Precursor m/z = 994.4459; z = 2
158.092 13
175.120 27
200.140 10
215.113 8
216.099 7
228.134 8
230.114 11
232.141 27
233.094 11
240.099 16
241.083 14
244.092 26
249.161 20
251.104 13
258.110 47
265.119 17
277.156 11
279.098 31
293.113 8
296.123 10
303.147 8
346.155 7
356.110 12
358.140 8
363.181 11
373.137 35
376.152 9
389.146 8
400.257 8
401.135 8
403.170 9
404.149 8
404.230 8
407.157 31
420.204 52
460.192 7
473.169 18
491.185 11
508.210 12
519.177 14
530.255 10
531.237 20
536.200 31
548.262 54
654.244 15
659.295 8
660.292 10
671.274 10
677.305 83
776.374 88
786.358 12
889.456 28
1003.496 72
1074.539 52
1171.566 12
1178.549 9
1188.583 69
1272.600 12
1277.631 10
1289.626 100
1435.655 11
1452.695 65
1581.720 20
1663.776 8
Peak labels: [(175.12, "y1 +R"), (232.14, "y2 +G"), (363.18, "y3 +M"), (420.20, "y4 +G"), (548.26, "y5 +Q"), (677.31, "y6 +E"), (776.37, "y7 +V"), (889.46, "y8 +I"), (1003.50, "y9 +N"), (1074.54, "y10 +A"), (1188.58, "y11 +N"), (1289.63, "y12 +T"), (1452.70, "y13 +Y"), (1581.72, "y14 +E"), (279.10, "b2 +YD"), (407.16, "b3 +Q"), (536.20, "b4 +E"), (158.09, "y1-17"), (215.11, "y2-17"), (346.16, "y3-17"), (531.24, "y5-17"), (659.30, "y6-18"), (1171.57, "y11-17"), (1272.60, "y12-17"), (1435.66, "y13-17"), (389.15, "b3-18"), (519.18, "b4-17"), (251.10, "a2"), (200.14, "NI-28 internal"), (216.10, "TN internal"), (228.13, "NI internal"), (230.11, "QE-28 internal"), (240.10, "QE-18 internal"), (244.09, "DQ internal"), (258.11, "QE internal"), (265.12, "YT internal"), (293.11, "EY internal"), (373.14, "DQE internal")]
Sequences that fit:
* YDQEYTNANIVEQGMGR 99%
Modifications: none
Chemical formula: C83H126N24O31S
Error: +1.6 ppm
Share of listed intensity explained: 81%
Source protein: Putative monohem cytochrome c (NITMOv2_3641, A0A0K2GGE8)
Location: 206-222
Species: Nitrospira moscoviensis

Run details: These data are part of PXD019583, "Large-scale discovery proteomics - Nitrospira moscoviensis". The sample originates from Nitrospira moscoviensis. Sample conditions: strain: M-1; genome: NZ_CP011801.1; material: cells; medium: NOB mineral salts medium with nitrite; setting: membrane bioreactor, steady state; extract: membrane protein fraction (DDM solubilised). For digestion, trypsin was used. Measurements were performed with Q Exactive as the instrument.